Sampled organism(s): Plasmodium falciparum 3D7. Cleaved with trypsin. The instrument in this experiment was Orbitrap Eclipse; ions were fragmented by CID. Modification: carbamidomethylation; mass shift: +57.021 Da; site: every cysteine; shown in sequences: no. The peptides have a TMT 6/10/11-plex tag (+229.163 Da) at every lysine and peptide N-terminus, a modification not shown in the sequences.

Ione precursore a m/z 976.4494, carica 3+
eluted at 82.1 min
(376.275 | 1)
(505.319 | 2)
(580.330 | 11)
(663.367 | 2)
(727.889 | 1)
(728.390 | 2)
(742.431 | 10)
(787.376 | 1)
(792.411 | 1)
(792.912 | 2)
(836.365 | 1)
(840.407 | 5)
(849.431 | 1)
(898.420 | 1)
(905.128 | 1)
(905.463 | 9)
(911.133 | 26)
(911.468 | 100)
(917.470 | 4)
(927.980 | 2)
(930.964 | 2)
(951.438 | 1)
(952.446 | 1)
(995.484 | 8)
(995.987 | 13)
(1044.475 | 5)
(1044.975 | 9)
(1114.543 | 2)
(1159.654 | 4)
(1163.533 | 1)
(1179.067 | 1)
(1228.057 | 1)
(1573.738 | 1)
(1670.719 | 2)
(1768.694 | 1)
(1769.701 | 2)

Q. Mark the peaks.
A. 376.275 = y1 +K | 505.319 = y2 +E | 840.407 = y5 +PAS(ph) | 1768.694 = y12 | 1159.654 = b5 | 580.330 = b5 2+ | 898.420 = b10 2+ | 1044.475 = b12 2+ +YE | 742.431 = y5-H3PO4 | 951.438 = y6-H2O | 1670.719 = y12-H3PO4 | 663.367 = b7-H3PO4 2+ | 727.889 = b8-H3PO4 2+ | 792.411 = b9-H3PO4 2+ | 849.431 = b10-H3PO4 2+ | 930.964 = b11-H3PO4 2+ | 995.484 = b12-H3PO4 2+ | 728.390 = b8-H3PO4 2+ M+1 | 792.912 = b9-H3PO4 2+ M+1 | 952.446 = y6-H2O M+1 | 995.987 = b12-H3PO4 2+ M+1 | 1044.975 = b12 2+ M+1 | 1769.701 = y12 M+1

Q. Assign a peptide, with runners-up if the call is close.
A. EQKWEPS(ph)EENYEPAS(ph)EK
Est. probability: 0.99

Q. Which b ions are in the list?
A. b5, b10 and b12.

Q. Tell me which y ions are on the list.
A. y1, y2, y5 and y12.

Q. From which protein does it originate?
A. Uncharacterized protein (PF3D7_0410900, Q9U0H9), residues 42 to 58.

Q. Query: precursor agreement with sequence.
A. The calculated m/z is 976.4501, so the error is -0.7 ppm.